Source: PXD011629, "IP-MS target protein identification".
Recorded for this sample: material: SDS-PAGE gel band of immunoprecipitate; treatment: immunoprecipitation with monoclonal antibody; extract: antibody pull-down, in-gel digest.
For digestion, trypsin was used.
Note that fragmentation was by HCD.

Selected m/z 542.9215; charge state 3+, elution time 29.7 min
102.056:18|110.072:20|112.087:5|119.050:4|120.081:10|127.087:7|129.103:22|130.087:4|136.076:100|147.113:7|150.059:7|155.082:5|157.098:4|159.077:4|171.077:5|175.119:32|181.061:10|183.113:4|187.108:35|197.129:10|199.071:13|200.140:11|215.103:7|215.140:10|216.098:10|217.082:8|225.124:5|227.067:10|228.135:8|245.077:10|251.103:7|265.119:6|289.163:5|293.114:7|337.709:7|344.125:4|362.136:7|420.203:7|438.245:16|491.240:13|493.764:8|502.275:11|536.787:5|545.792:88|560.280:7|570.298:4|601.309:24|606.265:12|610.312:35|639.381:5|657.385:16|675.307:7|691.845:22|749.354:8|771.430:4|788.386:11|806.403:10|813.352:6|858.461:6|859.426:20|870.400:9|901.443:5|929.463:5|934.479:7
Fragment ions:
  102.056 a1
  112.087 imm. R-NH3
  120.081 imm. F
  136.076 imm. Y
  175.119 y1
  197.129 internal PV
  216.098 internal SQ
  217.082 a2
  227.067 b2-H2O
  245.077 b2
  265.119 internal YE-CO
  293.114 internal YE
  337.709 y5^2+
  438.245 y7^2+
  493.764 y8-NH3^2+
  502.275 y8^2+
  536.787 y9-H2O^2+
  545.792 y9^2+
  601.309 y10-H2O^2+
  610.312 y10^2+
  657.385 y5-NH3
  691.845 y11^2+
  749.354 y12^2+
  771.430 y6-NH3
  858.461 y7-NH3
Call: EDYESQSNPVFRR - near certain, 99%
Chemical formula: C69H103N21O25; Calculated monoisotopic mass: 1625.7434 Da; Error: -0.4 ppm; Backbone bonds with an ion: 8 of 12; Protein's organism: Homo sapiens; Stretches of unproven order: S7-N8, P9-R12